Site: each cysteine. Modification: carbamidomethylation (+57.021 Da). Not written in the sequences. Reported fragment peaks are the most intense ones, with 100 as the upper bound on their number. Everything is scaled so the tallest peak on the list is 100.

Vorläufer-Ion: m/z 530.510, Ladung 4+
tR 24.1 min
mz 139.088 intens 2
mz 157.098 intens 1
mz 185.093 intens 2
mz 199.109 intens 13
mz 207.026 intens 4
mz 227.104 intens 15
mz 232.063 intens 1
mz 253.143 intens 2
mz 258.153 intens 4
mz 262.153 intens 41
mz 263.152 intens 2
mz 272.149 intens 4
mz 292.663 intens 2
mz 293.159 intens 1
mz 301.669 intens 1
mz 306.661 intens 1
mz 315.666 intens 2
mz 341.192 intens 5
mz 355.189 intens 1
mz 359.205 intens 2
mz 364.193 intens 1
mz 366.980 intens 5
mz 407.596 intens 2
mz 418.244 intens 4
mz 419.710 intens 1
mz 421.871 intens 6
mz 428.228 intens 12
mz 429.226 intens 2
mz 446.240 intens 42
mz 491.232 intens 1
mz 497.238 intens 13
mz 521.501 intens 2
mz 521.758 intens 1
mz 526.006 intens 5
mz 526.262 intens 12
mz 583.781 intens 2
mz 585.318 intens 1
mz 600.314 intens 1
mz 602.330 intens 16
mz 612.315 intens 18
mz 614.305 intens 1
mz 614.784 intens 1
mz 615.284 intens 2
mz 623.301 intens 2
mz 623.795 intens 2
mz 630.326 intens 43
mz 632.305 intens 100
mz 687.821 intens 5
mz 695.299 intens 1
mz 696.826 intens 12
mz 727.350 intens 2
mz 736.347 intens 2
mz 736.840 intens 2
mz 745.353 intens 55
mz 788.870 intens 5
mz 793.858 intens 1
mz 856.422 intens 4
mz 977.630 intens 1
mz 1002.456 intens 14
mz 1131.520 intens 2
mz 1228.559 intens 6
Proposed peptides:
1) RTTSPSPEPDRLSGSSSDSR, probability 99%
Mods: none
Chemical formula: C83H139N29O36
Protein match: Cas scaffolding protein family member 4 (CASS4, Q9NQ75)
Species: Homo sapiens
Measured neutral mass: 2118.011 Da
Residues whose order the peaks leave open: R1-T3, R11-S13, G14-D18, S19-R20
Identified fragments: 157.098: int SP-CO, 185.093: int SP, 199.109: int PE-CO, 227.104: int PE, 262.153: y2, 272.149: b5²⁺, 306.661: b6-H2O²⁺, 315.666: b6²⁺, 341.192: b3-H2O, 355.189: b7-H2O²⁺, 359.205: b3, 364.193: b7²⁺, 418.244: a4, 419.710: b8-H2O²⁺, 421.871: y12³⁺, 428.228: b4-H2O, 446.240: b4, 497.238: y14³⁺, 526.006: precursor-H2O⁴⁺, 526.262: y10²⁺, 583.781: y11²⁺, 602.330: a6, 612.315: b6-H2O, 623.301: y12-H2O²⁺, 623.795: y12-NH3²⁺, 630.326: b6, 632.305: y12²⁺, 687.821: y13-H2O²⁺, 695.299: y7, 696.826: y13²⁺, 736.347: y14-H2O²⁺, 736.840: y14-NH3²⁺, 745.353: y14²⁺, 788.870: y15²⁺, 856.422: b8

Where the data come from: Organism(s): Homo sapiens. The sample was digested using trypsin. These are HCD spectra.